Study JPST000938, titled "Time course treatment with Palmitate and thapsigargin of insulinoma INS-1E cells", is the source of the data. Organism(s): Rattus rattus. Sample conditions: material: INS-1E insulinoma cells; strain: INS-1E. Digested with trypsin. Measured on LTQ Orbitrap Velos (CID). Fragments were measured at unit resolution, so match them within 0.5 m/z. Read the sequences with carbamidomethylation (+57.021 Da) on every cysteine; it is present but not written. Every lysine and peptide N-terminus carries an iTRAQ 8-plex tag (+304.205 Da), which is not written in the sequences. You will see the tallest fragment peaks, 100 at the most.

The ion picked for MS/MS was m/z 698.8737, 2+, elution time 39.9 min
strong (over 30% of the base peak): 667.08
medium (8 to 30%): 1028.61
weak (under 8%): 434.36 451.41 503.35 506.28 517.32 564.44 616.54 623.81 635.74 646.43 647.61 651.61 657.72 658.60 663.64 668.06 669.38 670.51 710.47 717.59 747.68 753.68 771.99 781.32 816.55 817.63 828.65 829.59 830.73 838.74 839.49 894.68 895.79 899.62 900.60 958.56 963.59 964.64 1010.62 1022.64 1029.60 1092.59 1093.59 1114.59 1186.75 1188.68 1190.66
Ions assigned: b1 (434.36), y7 (816.55), y7 iso1 (817.63), y8 (963.59), y8 iso1 (964.64), b7-NH3 (1092.59), b7-NH3 iso1 (1093.59)
Best candidate: EM[Oxidation]EALQSLR, good
Elemental formula: C51[13C]7H101N16[15N]O20S; Calculated monoisotopic mass: 1395.7335 Da; Precursor mass error: -0.4 ppm; Share of listed intensity explained: 10%; Backbone bonds with an ion: 2 of 8; From protein: Lysine-specific demethylase 5B (Kdm5b, A0A0G2K3N6); Observed mass: 1395.733 Da; Stretches of unproven order: E3-R9